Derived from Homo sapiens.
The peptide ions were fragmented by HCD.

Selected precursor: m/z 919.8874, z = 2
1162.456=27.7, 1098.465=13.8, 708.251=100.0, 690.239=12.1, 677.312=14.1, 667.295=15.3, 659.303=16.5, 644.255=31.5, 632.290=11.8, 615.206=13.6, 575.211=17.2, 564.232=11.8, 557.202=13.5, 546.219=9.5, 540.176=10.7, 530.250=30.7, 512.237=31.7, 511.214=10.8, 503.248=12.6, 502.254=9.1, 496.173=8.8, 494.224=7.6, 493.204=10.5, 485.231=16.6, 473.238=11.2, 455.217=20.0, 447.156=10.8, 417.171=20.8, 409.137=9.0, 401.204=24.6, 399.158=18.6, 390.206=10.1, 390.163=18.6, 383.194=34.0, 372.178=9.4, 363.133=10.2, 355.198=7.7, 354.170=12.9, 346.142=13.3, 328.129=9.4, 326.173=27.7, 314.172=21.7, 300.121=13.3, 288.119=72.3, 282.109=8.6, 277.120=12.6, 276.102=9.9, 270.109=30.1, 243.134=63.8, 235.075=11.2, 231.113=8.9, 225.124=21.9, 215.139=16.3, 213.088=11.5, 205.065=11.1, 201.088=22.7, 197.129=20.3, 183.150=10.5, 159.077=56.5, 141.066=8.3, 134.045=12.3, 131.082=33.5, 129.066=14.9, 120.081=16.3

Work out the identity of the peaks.
134.05: y1
409.14: y4
496.17: y5
708.25: y7
1162.46: y11
159.08: b2
288.12: b3
401.20: b4
530.25: b5
677.31: b6
644.26: y7-CH4SO
690.24: y7-H2O
1098.47: y11-CH4SO
141.07: b2-H2O
270.11: b3-H2O
383.19: b4-H2O
512.24: b5-H2O
659.30: b6-H2O
131.08: a2
502.25: a5
129.07: internal GA
201.09: internal AE
205.07: internal M[+15.9949]G
213.09: internal PD
215.14: internal EL-CO
225.12: internal EL-H2O
235.08: internal SM[+15.9949]
243.13: internal EL
276.10: internal M[+15.9949]GA
277.12: internal EF
282.11: internal PDS-H2O
300.12: internal PDS
314.17: internal AEL
326.17: internal PLD
363.13: internal SM[+15.9949]GA
372.18: internal ELE
390.21: internal LEF
447.16: internal PDSM[+15.9949]
455.22: internal PLDE
473.24: internal FPLD
575.21: internal PDSM[+15.9949]GA
667.30: internal PLDEPD
120.08: imm(F)

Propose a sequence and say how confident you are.
SAELEFPLDEPDSM[+15.9949]GAD (very strong, 99%)